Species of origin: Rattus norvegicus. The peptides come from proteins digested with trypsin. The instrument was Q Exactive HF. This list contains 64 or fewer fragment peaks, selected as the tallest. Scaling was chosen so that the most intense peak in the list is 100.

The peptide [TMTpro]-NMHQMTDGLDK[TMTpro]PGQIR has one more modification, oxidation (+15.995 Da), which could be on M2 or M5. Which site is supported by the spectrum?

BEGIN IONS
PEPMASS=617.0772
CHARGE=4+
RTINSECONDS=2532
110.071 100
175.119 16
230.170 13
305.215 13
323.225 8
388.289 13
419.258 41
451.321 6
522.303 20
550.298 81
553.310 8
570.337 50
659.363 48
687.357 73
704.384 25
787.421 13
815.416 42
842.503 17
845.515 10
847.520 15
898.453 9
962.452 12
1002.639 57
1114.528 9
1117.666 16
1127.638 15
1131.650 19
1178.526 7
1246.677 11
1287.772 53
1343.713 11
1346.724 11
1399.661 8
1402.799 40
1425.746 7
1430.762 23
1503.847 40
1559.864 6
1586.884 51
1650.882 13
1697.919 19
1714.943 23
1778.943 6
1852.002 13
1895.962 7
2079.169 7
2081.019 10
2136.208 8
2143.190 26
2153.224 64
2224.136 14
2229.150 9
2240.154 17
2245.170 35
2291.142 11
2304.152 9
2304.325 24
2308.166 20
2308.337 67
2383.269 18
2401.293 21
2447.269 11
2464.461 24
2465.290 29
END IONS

The modification is placed on M5, which gives [TMTpro]-NMHQM[Oxidation]TDGLDK[TMTpro]PGQIR. M5 fits b2 at 550.298, b3 at 687.357 and b4 at 815.416; the alternative, M2, fails to.

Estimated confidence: 99%
Fragment assignments: [(175.119, "y1"), (570.337, "y5"), (1002.639, "y6"), (1117.666, "y7"), (1287.772, "y9"), (1402.799, "y10"), (1503.847, "y11"), (1650.882, "y12"), (1778.943, "y13"), (419.258, "b1"), (550.298, "b2"), (687.357, "b3"), (815.416, "b4"), (962.452, "b5"), (1178.526, "b7"), (1895.962, "b11"), (553.310, "y5-NH3"), (1586.884, "y12-CH4SO"), (1714.943, "y13-CH4SO"), (1852.002, "y14-CH4SO"), (898.453, "b5-CH4SO"), (1114.528, "b7-CH4SO"), (1399.661, "b10-CH4SO"), (522.303, "a2"), (659.363, "a3"), (787.421, "a4"), (2465.290, "prec"), (110.071, "Imm-H"), (305.215, "whole tag")]